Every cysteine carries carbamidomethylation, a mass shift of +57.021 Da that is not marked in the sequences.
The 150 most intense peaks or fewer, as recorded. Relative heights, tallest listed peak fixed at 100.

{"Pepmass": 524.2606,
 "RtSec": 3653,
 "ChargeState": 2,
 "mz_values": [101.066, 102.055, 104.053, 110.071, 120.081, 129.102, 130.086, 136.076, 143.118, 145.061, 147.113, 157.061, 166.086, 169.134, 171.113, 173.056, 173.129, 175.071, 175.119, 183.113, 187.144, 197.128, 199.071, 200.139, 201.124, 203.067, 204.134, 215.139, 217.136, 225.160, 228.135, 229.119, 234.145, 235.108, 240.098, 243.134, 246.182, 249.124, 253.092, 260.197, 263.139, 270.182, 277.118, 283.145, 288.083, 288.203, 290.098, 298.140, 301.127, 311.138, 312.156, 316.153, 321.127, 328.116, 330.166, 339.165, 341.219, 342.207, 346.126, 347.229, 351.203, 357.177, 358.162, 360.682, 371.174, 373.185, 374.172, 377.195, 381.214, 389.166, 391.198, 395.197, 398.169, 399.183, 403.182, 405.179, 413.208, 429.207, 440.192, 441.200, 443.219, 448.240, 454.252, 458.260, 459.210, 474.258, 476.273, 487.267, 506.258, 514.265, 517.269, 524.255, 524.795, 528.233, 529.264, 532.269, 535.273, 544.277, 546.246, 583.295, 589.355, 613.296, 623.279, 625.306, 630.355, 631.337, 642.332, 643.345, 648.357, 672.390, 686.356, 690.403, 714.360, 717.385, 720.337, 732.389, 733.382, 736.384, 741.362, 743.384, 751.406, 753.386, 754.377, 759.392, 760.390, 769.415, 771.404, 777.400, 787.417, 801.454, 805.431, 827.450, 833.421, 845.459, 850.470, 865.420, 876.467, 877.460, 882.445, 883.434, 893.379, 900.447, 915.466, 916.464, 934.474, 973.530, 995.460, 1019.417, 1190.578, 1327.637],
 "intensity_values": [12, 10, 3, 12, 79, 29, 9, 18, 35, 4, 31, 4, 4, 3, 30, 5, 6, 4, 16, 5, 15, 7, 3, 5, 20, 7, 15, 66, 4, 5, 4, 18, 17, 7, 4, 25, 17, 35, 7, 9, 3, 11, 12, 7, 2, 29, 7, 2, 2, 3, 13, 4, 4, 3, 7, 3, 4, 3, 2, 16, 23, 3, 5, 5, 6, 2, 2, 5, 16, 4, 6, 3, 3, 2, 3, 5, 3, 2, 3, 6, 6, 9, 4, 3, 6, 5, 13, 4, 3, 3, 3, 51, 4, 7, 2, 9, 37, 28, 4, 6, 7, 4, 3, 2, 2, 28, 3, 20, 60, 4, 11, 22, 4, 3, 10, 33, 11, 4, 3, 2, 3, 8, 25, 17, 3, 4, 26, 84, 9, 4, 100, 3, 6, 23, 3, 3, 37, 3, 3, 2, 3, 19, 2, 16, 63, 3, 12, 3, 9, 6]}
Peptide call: FEQVYFSK
P(correct): 99%
Modified residues: none; Elemental formula: C51H70N10O14; Mass error: -0.6 ppm; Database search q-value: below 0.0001; Order not fixed by the main ion series: none
Annotated peaks: 147.113: y1 | 234.145: y2 | 381.214: y3 | 544.277: y4 | 643.345: y5 | 771.404: y6 | 900.447: y7 | 277.118: b2 | 405.179: b3 | 129.102: y1-H2O | 130.086: y1-NH3 | 753.386: y6-H2O | 754.377: y6-NH3 | 249.124: a2 | 339.165: internal EQV-H2O | 357.177: internal EQV | 391.198: internal QVY | 398.169: internal YFS | 102.055: imm E | 120.081: imm F | 136.076: imm Y
Probable co-eluting peptide: GLVEISSDVK, 2+, precursor 523.79. Ions: 171.113: b2 | 246.182: y2 | 270.182: b3 | 448.240: y4 | 535.273: y5 | 648.357: y6 | 777.400: y7 | 876.467: y8

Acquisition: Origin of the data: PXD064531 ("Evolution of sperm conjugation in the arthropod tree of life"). Digestion enzyme: trypsin. MS/MS acquired on Orbitrap Fusion Lumos.